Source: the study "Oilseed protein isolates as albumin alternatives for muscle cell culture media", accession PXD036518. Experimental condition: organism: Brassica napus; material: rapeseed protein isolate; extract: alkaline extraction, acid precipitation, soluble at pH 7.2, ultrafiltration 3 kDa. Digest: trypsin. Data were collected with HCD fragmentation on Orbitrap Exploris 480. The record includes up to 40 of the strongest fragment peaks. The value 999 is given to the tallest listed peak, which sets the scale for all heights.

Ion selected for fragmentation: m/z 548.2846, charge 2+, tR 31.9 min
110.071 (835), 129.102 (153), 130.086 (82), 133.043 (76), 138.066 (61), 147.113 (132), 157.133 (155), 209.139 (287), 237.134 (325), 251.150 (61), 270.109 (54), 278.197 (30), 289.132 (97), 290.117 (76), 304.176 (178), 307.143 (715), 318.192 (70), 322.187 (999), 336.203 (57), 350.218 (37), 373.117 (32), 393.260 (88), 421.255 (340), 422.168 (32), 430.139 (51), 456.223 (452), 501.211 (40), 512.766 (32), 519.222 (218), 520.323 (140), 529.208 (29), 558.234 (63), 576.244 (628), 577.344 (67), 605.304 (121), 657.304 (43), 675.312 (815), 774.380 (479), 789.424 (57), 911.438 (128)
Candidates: {"ALHVVGPDC(cam)K": "very high"}
Theoretical neutral mass: 1094.5543 Da
Precursor mass error: +0.3 ppm
Backbone bonds with an ion: 9 of 9
Source protein: Peroxiredoxin (HID58_071134, A0ABQ7Z0X0)
Protein's organism: Brassica napus
Precursor neutral mass: 1094.555 Da
Order not shown by the fragments: none
Fragment assignments: 110.071 [imm H], 129.102 [y1-H2O], 130.086 [y1-NH3], 133.043 [imm C(cam)], 147.113 [y1], 157.133 [a2], 209.139 [int. HV-CO], 237.134 [int. HV], 251.150 [int. LH], 270.109 [int. GPD], 289.132 [y2-H2O], 290.117 [y2-NH3], 304.176 [b3-H2O], 307.143 [y2], 322.187 [b3], 336.203 [int. HVV], 350.218 [int. LHV], 373.117 [int. PDC(cam)], 393.260 [a4], 421.255 [b4], 422.168 [y3], 430.139 [int. GPDC(cam)], 456.223 [y8^2+], 501.211 [y4-H2O], 512.766 [y9^2+], 519.222 [y4], 520.323 [b5], 558.234 [y5-H2O], 576.244 [y5], 577.344 [b6], 657.304 [y6-H2O], 675.312 [y6], 774.380 [y7], 789.424 [b8], 911.438 [y8]